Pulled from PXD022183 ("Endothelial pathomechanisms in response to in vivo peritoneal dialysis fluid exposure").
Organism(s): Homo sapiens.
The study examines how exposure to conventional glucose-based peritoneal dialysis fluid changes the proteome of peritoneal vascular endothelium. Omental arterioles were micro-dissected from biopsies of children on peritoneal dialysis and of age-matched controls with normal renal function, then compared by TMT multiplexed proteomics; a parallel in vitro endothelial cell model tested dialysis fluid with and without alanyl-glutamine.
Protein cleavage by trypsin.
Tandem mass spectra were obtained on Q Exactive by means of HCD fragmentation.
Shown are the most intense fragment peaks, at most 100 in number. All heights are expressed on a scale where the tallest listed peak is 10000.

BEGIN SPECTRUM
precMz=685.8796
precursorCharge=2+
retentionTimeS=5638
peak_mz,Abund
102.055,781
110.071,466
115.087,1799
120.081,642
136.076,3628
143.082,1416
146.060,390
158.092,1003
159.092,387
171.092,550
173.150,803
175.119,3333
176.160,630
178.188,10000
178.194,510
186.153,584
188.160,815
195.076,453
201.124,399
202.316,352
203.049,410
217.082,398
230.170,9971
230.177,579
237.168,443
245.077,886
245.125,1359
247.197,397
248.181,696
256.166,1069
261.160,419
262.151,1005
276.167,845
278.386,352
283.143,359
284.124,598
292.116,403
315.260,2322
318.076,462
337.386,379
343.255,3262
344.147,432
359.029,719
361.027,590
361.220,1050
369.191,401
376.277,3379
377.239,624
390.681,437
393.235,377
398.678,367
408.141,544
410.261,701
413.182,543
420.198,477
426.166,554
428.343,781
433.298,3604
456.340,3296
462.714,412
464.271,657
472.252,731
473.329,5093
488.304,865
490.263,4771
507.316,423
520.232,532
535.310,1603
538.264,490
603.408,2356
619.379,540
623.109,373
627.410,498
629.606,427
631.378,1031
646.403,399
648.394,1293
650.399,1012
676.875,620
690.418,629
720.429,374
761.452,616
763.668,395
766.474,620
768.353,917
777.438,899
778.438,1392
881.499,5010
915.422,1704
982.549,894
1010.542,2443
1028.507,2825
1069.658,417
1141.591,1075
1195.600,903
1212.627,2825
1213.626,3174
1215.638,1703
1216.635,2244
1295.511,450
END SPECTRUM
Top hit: [TMT6plex]-LLFYDEVSR (prob. 99%)
Monoisotopic mass: 1369.7445 Da | Cleavages seen: 8 of 8 | Species: Homo sapiens
Fragment matches:
- Imm-E, 102.055
- Imm-F, 120.081
- Imm-Y, 136.076
- y1-17, 158.092
- y1, 175.119
- whole tag, 230.170
- y2-17, 245.125
- y2, 262.151
- a1, 315.260
- b1, 343.255
- int. DEV, 344.147
- y3, 361.220
- int. YDE, 408.141
- int. FYD, 426.166
- a2, 428.343
- b2, 456.340
- y4-18, 472.252
- y4, 490.263
- b3, 603.408
- parent-18(2+), 676.875
- b4, 766.474
- y6, 768.353
- b5, 881.499
- y7, 915.422
- a6, 982.549
- b6, 1010.542
- y8, 1028.507